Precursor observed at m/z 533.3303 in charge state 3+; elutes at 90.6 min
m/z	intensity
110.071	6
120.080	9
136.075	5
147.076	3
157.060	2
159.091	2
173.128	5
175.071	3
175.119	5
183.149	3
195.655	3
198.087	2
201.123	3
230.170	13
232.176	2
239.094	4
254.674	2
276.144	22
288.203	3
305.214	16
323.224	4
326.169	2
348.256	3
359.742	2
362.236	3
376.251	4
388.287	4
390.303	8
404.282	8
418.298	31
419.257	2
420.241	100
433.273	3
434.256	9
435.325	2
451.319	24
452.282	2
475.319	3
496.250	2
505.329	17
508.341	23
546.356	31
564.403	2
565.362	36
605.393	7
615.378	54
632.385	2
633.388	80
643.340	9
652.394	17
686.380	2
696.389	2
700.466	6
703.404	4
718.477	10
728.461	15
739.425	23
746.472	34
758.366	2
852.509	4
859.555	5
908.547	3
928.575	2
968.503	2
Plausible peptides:
- [+304.2071]-IQSILSSGGK[+304.2071]	very strong, 99%
Modified residues: a TMTpro tag on the N-terminus and a TMTpro tag on K10 | Molecular formula: C58[13C]14H126N14[15N]4O21 | Theoretical neutral mass: 1596.9696 Da | Precursor error: -0.3 ppm | Bonds covered: 9 of 9 | Organism: Mus musculus | Observed mass: 1596.969 Da
Ion assignments:
y1	451.319
y2	508.341
y2^2+	254.674
y3	565.362
y4	652.394
y5	739.425
y6	852.509
b1	418.298
b2	546.356
b3	633.388
b4	746.472
b5	859.555
b3-H2O	615.378
b4-H2O	728.461
b6-H2O	928.575
a1	390.303
a3	605.393
a4	718.477
internal SS-CO	147.076
internal SS-H2O	157.060
internal SI-CO	173.128
internal SS	175.071
internal SI	201.123
whole tag	305.214

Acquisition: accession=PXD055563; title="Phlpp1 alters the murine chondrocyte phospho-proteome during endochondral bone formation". The sample was taken from Mus musculus. Protein cleavage by trypsin. The instrument in this experiment was Orbitrap Fusion Lumos.